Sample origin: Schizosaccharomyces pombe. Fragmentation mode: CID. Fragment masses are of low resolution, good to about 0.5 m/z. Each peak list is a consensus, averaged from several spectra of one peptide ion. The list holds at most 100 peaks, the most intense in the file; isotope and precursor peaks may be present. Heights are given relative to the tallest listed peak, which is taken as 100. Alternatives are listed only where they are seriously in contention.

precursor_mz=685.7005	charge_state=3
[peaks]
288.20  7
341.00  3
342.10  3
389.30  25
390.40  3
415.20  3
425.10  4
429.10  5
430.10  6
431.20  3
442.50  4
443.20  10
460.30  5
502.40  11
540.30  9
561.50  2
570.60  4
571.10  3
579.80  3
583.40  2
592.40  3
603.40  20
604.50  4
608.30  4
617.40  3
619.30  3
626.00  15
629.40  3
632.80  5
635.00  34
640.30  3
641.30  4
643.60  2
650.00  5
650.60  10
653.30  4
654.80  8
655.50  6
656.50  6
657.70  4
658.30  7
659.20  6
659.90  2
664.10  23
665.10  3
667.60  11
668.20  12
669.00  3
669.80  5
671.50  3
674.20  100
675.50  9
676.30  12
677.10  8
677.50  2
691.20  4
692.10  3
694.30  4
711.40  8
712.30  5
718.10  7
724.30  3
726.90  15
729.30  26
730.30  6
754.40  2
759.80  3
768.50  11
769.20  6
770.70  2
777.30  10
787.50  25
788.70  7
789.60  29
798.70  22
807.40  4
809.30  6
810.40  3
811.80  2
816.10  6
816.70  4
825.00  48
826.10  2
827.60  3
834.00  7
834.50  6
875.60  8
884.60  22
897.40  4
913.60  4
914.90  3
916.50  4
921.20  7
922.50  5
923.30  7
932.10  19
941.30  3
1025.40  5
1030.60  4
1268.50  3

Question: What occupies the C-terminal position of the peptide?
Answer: Arginine, i.e. R.

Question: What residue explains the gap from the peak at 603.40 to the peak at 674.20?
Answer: The distance between the peaks is 70.80, which fits the residue mass of alanine (A), 71.04.

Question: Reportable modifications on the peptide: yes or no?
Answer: Modifications to report: none.

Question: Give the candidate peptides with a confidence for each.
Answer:
1. QPSFPTAPAQNEIATLTIR (near certain)

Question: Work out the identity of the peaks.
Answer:
288.20: y2
389.30: y3
390.40: y3 13C
443.20: b4-17
460.30: b4
502.40: y4
540.30: b5-17
603.40: y5
604.50: y5 13C
626.00: b12-18^2
635.00: b12^2
658.30: b6
664.10: y12^2
674.20: y6
726.90: b14^2
729.30: b7
730.30: b7 13C
768.50: b15-18^2
777.30: b15^2
787.50: y7
789.60: y15-18^2
798.70: y15^2
825.00: b16-18^2
884.60: b17^2
897.40: b9
916.50: y8
932.10: b18-18^2
1025.40: b10
1030.60: y9
1268.50: b12

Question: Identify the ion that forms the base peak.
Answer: The peak at m/z 674.20 is y6: the last 6 residues (ATLTIR), charge 1+.

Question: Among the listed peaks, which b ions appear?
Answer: b4, b6, b7, b9, b10, b12, b14, b15 and b17.